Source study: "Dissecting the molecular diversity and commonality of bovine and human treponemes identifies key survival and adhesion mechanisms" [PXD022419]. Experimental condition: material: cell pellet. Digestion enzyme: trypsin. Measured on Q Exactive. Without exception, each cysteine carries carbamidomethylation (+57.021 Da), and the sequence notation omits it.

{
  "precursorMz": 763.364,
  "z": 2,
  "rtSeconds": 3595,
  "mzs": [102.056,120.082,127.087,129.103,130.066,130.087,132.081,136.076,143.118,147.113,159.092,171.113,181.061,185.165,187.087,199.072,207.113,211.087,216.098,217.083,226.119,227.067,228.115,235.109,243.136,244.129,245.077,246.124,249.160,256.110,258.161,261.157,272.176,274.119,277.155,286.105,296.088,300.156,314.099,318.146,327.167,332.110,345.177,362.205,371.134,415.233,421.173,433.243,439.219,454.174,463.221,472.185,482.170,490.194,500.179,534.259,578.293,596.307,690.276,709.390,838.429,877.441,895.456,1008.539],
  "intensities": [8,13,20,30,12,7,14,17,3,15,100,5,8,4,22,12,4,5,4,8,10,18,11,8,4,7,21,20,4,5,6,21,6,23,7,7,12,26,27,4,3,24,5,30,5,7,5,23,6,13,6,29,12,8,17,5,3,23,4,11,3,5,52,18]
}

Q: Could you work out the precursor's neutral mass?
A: The calculation (m/z − 1.00728) × 2 returns 1524.713 Da.

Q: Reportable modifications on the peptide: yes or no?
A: Nope.

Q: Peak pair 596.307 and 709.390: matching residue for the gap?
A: Observed 113.083, residue mass 113.084, matched to leucine or isoleucine (L/I).

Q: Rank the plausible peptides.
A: EDSWIGEIYATNK
Posterior probability: 0.99

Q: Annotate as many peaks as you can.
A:
a1: 102.056
y1-H2O: 129.103
y1-NH3: 130.087
immonium Y: 136.076
IG-CO internal: 143.118
y1: 147.113
immonium W: 159.092
IG internal: 171.113
YA-CO internal: 207.113
TN internal: 216.098
a2: 217.083
b2-H2O: 227.067
YA internal: 235.109
EI internal: 243.136
y2-NH3: 244.129
b2: 245.077
SW-CO internal: 246.124
IY-CO internal: 249.160
SW-H2O internal: 256.110
y2: 261.157
SW internal: 274.119
IY internal: 277.155
IGE internal: 300.156
b3-H2O: 314.099
b3: 332.110
y3-NH3: 345.177
y3: 362.205
y4-H2O: 415.233
y4: 433.243
GEIY internal: 463.221
b4-H2O: 500.179
y5-H2O: 578.293
y5: 596.307
y6: 709.390
y7: 838.429
y8-H2O: 877.441
y8: 895.456
y9: 1008.539

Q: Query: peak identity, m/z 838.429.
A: Ion: y7. m/z: 838.429. Corresponds to the last 7 residues (EIYATNK), charge 1+.

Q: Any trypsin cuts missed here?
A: No.

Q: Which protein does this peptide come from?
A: OmpA family protein (FUT82_09680, A0AAE6ITW8, Treponema phagedenis), residues 711 to 723 (other genes whose proteins hold it: 1).

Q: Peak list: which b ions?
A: b2 and b3.